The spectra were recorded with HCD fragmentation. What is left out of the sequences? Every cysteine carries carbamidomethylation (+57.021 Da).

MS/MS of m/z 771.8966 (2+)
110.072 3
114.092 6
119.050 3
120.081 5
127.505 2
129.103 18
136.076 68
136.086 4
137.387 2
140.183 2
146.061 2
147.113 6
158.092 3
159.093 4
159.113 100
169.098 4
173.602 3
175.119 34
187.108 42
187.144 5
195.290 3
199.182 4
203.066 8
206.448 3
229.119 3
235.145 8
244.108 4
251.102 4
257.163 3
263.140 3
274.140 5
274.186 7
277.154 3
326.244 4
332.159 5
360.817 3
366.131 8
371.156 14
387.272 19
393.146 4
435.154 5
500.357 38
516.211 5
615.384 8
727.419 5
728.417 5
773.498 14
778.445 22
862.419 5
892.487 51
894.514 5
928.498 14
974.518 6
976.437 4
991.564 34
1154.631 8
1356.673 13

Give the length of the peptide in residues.
Residue count: 13.

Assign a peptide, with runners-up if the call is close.
1. SVSDYVNYDIIVR 0.99

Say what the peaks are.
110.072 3 ?
114.092 6 ?
119.050 3 ?
120.081 5 ?
127.505 2 ?
129.103 18 ?
136.076 68 Y immonium
136.086 4 ?
137.387 2 ?
140.183 2 ?
146.061 2 ?
147.113 6 ?
158.092 3 y1-NH3
159.093 4 ?
159.113 100 a2
169.098 4 b2-H2O
173.602 3 ?
175.119 34 y1
187.108 42 b2
187.144 5 ?
195.290 3 ?
199.182 4 ?
203.066 8 int(SD)
206.448 3 ?
229.119 3 int(DI)
235.145 8 int(YV-CO)
244.108 4 ?
251.102 4 ?
257.163 3 y2-NH3
263.140 3 int(YV)
274.140 5 b3
274.186 7 y2
277.154 3 ?
326.244 4 int(IIV)
332.159 5 ?
360.817 3 ?
366.131 8 int(SDY)
371.156 14 b4-H2O
387.272 19 y3
393.146 4 ?
435.154 5 ?
500.357 38 y4
516.211 5 ?
615.384 8 y5
727.419 5 ?
728.417 5 ?
773.498 14 ?
778.445 22 y6
862.419 5 ?
892.487 51 y7
894.514 5 ?
928.498 14 ?
974.518 6 y8-NH3
976.437 4 ?
991.564 34 y8
1154.631 8 y9
1356.673 13 y11